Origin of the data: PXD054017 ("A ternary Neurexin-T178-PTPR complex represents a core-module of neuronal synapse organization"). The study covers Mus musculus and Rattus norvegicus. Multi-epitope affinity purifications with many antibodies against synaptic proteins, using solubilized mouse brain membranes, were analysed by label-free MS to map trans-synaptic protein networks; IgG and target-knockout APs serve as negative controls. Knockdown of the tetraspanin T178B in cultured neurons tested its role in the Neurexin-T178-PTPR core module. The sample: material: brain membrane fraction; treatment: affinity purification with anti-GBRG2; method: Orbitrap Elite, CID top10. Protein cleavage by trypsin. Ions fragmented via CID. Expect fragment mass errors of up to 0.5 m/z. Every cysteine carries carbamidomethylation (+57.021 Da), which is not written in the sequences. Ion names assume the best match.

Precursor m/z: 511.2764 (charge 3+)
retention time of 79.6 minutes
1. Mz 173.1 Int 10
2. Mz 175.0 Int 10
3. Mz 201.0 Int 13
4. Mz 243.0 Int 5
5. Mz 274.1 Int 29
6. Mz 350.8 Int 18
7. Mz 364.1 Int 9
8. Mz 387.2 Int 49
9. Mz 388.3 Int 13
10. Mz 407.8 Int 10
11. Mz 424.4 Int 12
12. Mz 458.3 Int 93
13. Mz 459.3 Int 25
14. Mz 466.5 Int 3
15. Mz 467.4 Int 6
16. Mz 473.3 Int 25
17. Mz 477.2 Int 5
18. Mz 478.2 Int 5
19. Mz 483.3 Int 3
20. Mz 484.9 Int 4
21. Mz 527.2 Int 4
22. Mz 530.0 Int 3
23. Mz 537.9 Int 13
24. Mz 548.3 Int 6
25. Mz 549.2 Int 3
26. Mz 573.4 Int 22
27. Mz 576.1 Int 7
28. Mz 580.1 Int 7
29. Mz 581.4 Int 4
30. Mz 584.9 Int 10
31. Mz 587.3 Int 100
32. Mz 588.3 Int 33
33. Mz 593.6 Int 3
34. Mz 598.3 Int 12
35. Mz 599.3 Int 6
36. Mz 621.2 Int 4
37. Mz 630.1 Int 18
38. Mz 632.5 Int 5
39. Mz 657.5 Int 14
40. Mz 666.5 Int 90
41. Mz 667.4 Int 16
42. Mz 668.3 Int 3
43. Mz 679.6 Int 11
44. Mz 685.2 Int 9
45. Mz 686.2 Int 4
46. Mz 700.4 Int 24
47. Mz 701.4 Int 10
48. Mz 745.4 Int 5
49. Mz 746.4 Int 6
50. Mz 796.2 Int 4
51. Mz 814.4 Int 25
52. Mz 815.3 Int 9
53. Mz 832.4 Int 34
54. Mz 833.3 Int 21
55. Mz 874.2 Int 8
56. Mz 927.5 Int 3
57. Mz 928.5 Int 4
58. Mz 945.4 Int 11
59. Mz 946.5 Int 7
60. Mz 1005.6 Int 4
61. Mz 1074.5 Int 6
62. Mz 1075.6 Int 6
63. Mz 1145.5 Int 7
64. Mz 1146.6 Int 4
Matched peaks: 175.0 is y1, 274.1 is y2, 387.2 is y3, 458.3 is y4, 587.3 is y5, 700.4 is y6, 350.8 is y6++, 424.4 is y7++, 1005.6 is y9, 584.9 is y10++, 666.5 is y11++, 201.0 is b2, 364.1 is b3, 527.2 is b4, 598.3 is b5, 685.2 is b6, 832.4 is b7, 945.4 is b8, 473.3 is b8++, 1074.5 is b9, 537.9 is b9++, 1145.5 is b10, 573.4 is b10++, 630.1 is b11++, 679.6 is b12++, 657.5 is y11-H2O++, 814.4 is b7-H2O, 407.8 is b7-H2O++, 173.1 is a2, 388.3 is y3 13C, 459.3 is y4 13C, 588.3 is y5 13C, 599.3 is b5 13C, 686.2 is b6 13C, 701.4 is y6 13C, 815.3 is b7-H2O 13C, 833.3 is b7 13C, 946.5 is b8 13C, 1146.6 is b10 13C
Possible sequences:
- SLYYASFLEALVR 0.99
PTMs: none; Formula: C73H110N16O20; Calculated mass: 1530.8082 Da; Cleavages seen: 11 of 12; Precursor neutral mass: 1530.807 Da